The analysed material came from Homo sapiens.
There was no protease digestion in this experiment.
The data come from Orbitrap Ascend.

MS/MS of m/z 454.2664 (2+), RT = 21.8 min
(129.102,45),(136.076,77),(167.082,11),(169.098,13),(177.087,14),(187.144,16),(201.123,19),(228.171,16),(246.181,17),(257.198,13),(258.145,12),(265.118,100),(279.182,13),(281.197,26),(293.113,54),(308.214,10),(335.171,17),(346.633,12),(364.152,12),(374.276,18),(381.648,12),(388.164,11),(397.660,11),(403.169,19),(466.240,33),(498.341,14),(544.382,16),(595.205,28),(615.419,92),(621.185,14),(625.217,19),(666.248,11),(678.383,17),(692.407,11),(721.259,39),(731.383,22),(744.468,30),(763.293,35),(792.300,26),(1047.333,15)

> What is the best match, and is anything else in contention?
YEAAVKKV, probability 0.99

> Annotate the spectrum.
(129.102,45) unassigned,(136.076,77) imm. Y,(167.082,11) unassigned,(169.098,13) unassigned,(177.087,14) unassigned,(187.144,16) unassigned,(201.123,19) unassigned,(228.171,16) y2-H2O,(246.181,17) y2,(257.198,13) internal KK,(258.145,12) unassigned,(265.118,100) a2,(279.182,13) unassigned,(281.197,26) unassigned,(293.113,54) b2,(308.214,10) y6++,(335.171,17) unassigned,(346.633,12) unassigned,(364.152,12) b3,(374.276,18) y3,(381.648,12) unassigned,(388.164,11) unassigned,(397.660,11) unassigned,(403.169,19) unassigned,(466.240,33) unassigned,(498.341,14) unassigned,(544.382,16) y5,(595.205,28) unassigned,(615.419,92) y6,(621.185,14) unassigned,(625.217,19) unassigned,(666.248,11) unassigned,(678.383,17) unassigned,(692.407,11) unassigned,(721.259,39) unassigned,(731.383,22) unassigned,(744.468,30) y7,(763.293,35) unassigned,(792.300,26) unassigned,(1047.333,15) unassigned

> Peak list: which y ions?
y2, y3, y5, y6 and y7.

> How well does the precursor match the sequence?
The m/z calculates to 454.2660, so the error is +0.9 ppm.

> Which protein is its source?
N-alpha-acetyltransferase 25, NatB auxiliary subunit (NAA25, Q14CX7), residues 102 to 109.

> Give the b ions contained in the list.
b2 and b3.